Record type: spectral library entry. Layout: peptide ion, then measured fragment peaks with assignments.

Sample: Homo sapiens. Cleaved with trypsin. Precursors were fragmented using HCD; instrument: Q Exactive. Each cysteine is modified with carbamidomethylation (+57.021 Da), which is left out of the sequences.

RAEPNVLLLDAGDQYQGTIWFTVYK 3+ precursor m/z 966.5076
(274.187 100)
(573.299 76)
(1063.541 72)
(242.150 69)
(780.434 58) b7
(667.353 51) b6
(893.523 48) b8
(341.219 44)
(1491.730 42)
(1121.629 39) b10
(843.440 38) y6
(916.475 38)
(787.432 36)
(1590.810 35)
(1362.689 34) y24-NH3++
(1364.704 33) b13
(1176.630 32)
(310.176 30) y2
(313.222 30)
(1247.661 28)
(686.384 27)
(226.118 27)
(510.293 24) y4
(1006.613 22) b9
(300.154 22) int. LDA
(201.123 22)
(1114.588 21) y9
(1156.592 19) y20-H2O++
(270.145 19)
(390.722 19) b7++
(325.187 17)
(447.265 17) b8++
(568.284 17) b5
(894.516 17)
(357.186 16) b3
(657.355 16) y5
(244.093 15) int. DAG
(272.160 15) int. GTI
(917.466 15)
(334.180 14) b6++
(752.439 14) a7
(1242.635 14) y10
(788.424 14)
(639.355 13) y5-H2O
(516.246 13)
(229.118 13)
(656.327 13)
(311.173 12) int. PNV
(755.394 12)
(655.319 12)
(296.196 11)
(865.523 11) a8
(233.129 11)
(409.240 10) y3
(261.122 7)
(1225.614 7) y10-NH3
(1405.724 7) y11
(342.203 7) int. LLD
(244.166 6)
(956.527 6) y7
(251.150 6)
(847.475 6)
(1192.658 6) b11
(270.181 6)
Estimated confidence: fairly confident, 90%